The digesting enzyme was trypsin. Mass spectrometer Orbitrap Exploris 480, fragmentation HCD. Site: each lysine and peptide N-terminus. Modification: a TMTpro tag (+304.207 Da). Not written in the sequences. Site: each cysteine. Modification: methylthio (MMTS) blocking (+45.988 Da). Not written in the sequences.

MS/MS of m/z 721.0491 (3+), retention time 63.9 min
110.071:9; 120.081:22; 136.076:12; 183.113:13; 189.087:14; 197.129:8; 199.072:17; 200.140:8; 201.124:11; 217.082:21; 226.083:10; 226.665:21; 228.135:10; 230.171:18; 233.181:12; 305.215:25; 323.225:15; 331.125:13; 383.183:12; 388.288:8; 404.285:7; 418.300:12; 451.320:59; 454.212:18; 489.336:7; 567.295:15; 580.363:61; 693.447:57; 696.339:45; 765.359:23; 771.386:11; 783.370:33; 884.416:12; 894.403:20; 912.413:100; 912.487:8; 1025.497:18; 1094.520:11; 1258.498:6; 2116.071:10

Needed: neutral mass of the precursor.
From (m/z − 1.00728) × 3 we get 2160.125 Da.

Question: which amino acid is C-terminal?
K (lysine).

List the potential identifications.
CLESEISENILEK
Chance of being right: 0.99

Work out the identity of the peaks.
451.320 y1, 580.363 y2, 693.447 y3, 454.212 b1, 567.295 b2, 696.339 b3, 783.370 b4, 912.413 b5, 1025.497 b6, 765.359 b4-18, 894.403 b5-18, 1094.520 b7-18, 884.416 a5, 183.113 IS-18 internal, 189.087 ES-28 internal, 199.072 ES-18 internal, 200.140 NI-28 internal, 201.124 IS internal, 217.082 ES internal, 228.135 NI internal, 331.125 SEN internal, 305.215 tag ion

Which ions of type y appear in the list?
y1, y2 and y3.